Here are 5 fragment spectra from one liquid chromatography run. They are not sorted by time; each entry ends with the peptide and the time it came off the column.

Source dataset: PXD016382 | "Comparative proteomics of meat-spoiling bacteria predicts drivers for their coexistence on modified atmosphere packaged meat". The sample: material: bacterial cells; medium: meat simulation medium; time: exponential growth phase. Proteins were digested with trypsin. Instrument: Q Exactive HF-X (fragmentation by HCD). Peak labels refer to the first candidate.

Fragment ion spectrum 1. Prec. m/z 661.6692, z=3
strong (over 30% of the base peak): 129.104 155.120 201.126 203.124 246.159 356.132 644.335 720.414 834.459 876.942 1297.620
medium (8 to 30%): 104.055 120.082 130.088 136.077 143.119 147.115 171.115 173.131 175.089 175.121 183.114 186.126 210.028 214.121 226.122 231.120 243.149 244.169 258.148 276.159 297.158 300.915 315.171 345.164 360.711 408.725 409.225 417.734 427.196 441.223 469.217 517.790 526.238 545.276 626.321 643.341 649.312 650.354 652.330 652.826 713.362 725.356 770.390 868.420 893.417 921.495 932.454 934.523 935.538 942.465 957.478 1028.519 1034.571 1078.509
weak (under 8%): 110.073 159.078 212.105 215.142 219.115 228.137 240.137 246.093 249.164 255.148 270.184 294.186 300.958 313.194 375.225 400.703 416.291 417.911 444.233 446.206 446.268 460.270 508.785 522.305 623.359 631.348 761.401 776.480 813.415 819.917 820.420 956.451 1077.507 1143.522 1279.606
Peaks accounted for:
mz,ion
147.115,y1+ +K
276.159,y2+ +E
375.225,y3+ +V
446.268,y4+ +A
650.354,y6+ +GF
813.415,y7+ +Y
957.478,y9+ +GS
1028.519,y10+ +A
1297.620,y13+ +PGN(deam)
649.312,y13++
713.362,y14++ +K
770.390,y15++ +N
819.917,y16++ +V
876.942,y17++ +N
942.465,y18++ +M
231.120,b2+ +VM
345.164,b3+ +N
444.233,b4+ +V
129.104,y1-H2O+
130.088,y1-NH3+
258.148,y2-H2O+
1279.606,y13-H2O+
868.420,y17-NH3++
203.124,a2+
104.055,M immonium
120.082,F immonium
136.077,Y immonium
820.420,y16++ isotope
Suggested sequence: VMNVNKPGN(deam)AGSYGFAVEK
Confidence: highly likely, 95%
RT: 42.5 min

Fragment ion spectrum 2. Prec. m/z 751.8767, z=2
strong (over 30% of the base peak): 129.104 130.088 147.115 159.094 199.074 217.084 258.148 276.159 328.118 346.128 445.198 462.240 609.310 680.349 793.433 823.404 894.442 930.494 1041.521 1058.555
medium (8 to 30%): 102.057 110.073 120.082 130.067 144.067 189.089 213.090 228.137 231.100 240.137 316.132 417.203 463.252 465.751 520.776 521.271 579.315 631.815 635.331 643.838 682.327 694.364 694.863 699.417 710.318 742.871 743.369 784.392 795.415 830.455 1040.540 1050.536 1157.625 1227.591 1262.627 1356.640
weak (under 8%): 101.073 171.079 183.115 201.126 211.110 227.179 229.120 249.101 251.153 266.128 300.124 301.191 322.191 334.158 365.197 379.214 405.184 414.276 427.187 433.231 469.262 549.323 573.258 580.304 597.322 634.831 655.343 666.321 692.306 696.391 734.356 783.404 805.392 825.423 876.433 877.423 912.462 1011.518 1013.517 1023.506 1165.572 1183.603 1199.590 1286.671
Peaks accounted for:
mz,ion
147.115,y1+ +K
276.159,y2+ +E
462.240,y3+ +W
609.310,y4+ +F
680.349,y5+ +A
793.433,y6+ +L
930.494,y7+ +H
465.751,y7++
1058.555,y8+ +Q
1157.625,y9+ +V
579.315,y9++
1286.671,y10+ +E
643.838,y10++
694.364,y11++ +T
217.084,b2+ +DT
346.128,b3+ +E
445.198,b4+ +V
573.258,b5+ +Q
710.318,b6+ +H
823.404,b7+ +L
894.442,b8+ +A
1041.521,b9+ +F
1227.591,b10+ +W
1356.640,b11+ +E
129.104,y1-H2O+
130.088,y1-NH3+
258.148,y2-H2O+
1040.540,y8-H2O+
520.776,y8-H2O++
521.271,y8-NH3++
634.831,y10-H2O++
199.074,b2-H2O+
328.118,b3-H2O+
427.187,b4-H2O+
692.306,b6-H2O+
805.392,b7-H2O+
876.433,b8-H2O+
877.423,b8-NH3+
1023.506,b9-H2O+
189.089,a2+
417.203,a4+
682.327,a6+
1013.517,a9+
1199.590,a10+
742.871,p-H2O++
743.369,p-NH3++
201.126,int EV-CO
211.110,int EV-H2O
213.090,int TE-H2O
228.137,int VQ
229.120,int EV
231.100,int TE
251.153,int HL
266.128,int QH
316.132,int WE
322.191,int HLA
334.158,int FW
365.197,int VQH
379.214,int QHL
469.262,int HLAF
101.073,Q immonium
102.057,E immonium
110.073,H immonium
120.082,F immonium
159.094,W immonium
635.331,y10-H2O++ isotope
694.863,y11++ isotope
Suggested sequence: DTEVQHLAFWEK
Confidence: almost certain, 99%
RT: 54.4 min

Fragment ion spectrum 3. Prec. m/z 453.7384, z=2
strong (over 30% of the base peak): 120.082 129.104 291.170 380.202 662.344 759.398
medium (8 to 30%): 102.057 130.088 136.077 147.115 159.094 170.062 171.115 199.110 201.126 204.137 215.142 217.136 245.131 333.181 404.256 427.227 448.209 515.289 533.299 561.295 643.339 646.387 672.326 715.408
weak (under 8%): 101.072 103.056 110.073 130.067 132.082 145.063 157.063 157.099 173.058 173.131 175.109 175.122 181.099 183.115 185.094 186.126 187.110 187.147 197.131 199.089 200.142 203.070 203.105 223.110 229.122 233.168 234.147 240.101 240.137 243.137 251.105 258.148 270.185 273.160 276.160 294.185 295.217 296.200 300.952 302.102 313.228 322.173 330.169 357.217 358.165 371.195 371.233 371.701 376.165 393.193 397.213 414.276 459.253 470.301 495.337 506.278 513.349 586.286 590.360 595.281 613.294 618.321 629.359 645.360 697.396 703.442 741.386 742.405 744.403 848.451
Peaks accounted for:
mz,ion
147.115,y1+ +K
276.160,y2+ +E
333.181,y3+ +G
448.209,y4+ +D
561.295,y5+ +L
662.344,y6+ +T
759.398,y7+ +P
380.202,y7++
245.131,b2+ +FP
129.104,y1-H2O+
130.088,y1-NH3+
258.148,y2-H2O+
741.386,y7-H2O+
371.195,y7-H2O++
217.136,a2+
145.063,int DG-CO
171.115,int PT-CO
173.058,int DG
181.099,int PT-H2O
187.147,int TL-CO
197.131,int TL-H2O
199.110,int PT
201.126,int LD-CO
215.142,int TL
229.122,int LD
302.102,int DGE
330.169,int TLD
427.227,int PTLD
613.294,int PTLDGE
102.057,E immonium
120.082,F immonium
Suggested sequence: FPTLDGEK
Confidence: almost certain, 99%
RT: 43.2 min

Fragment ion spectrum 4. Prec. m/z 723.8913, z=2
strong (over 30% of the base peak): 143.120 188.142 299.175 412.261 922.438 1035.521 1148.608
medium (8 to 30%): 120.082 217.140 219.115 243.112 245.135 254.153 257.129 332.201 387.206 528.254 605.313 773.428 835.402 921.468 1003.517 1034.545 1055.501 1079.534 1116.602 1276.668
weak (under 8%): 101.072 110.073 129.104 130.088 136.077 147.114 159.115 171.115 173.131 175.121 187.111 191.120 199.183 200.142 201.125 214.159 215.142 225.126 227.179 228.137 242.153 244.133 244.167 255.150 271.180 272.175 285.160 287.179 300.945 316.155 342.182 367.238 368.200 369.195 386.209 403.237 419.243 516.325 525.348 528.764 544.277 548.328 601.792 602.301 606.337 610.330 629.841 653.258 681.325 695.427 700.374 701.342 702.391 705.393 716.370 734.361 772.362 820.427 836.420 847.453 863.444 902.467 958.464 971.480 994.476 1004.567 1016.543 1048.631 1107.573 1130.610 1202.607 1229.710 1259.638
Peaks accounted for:
mz,ion
175.121,y1+ +R
272.175,y2+ +P
419.243,y3+ +F
605.313,y5+ +GE
734.361,y6+ +E
835.402,y7+ +T
922.438,y8+ +S
1035.521,y9+ +I
1148.608,y10+ +L
1276.668,y11+ +Q
171.115,b1+ +(cam)-I
299.175,b2+ +Q
412.261,b3+ +L
525.348,b4+ +I
255.150,y2-NH3+
1259.638,y11-NH3+
143.120,a1+
271.180,a2+
173.131,int IS-CO
199.183,int LI-CO
201.125,int IS
214.159,int QL-CO
227.179,int LI
242.153,int QL
101.072,Q immonium
120.082,F immonium
Suggested sequence: (cam)-IQLISTEGEFPR
Confidence: highly likely, 90%
RT: 51.1 min

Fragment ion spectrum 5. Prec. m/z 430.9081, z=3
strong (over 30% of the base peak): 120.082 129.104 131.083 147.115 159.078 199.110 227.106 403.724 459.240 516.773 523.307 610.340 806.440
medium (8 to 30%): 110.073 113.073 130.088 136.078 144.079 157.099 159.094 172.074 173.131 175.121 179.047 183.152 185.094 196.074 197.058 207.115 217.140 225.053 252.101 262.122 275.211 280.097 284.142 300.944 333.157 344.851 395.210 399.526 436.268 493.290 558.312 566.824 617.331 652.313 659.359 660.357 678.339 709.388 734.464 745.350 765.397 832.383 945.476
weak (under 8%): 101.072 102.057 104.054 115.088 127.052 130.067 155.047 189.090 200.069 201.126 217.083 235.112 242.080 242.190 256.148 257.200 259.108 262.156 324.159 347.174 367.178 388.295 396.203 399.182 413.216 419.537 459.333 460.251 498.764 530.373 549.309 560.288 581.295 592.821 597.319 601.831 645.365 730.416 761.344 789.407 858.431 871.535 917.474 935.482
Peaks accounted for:
mz,ion
147.115,y1+ +K
275.211,y2+ +K
388.295,y3+ +I
459.333,y4+ +A
530.373,y5+ +A
734.464,y7+ +GF
871.535,y8+ +H
436.268,y8++
493.290,y9++ +N
566.824,y10++ +F
610.340,y11++ +S
159.078,b2+ +AS
761.344,b7+
832.383,b8+ +A
129.104,y1-H2O+
130.088,y1-NH3+
257.200,y2-H2O+
558.312,y10-NH3++
601.831,y11-NH3++
131.083,a2+
347.174,int GFAA
399.182,int FNH
110.073,H immonium
120.082,F immonium
Suggested sequence: ASFNHGFAAIKK
Confidence: almost certain, 99%
RT: 32.6 min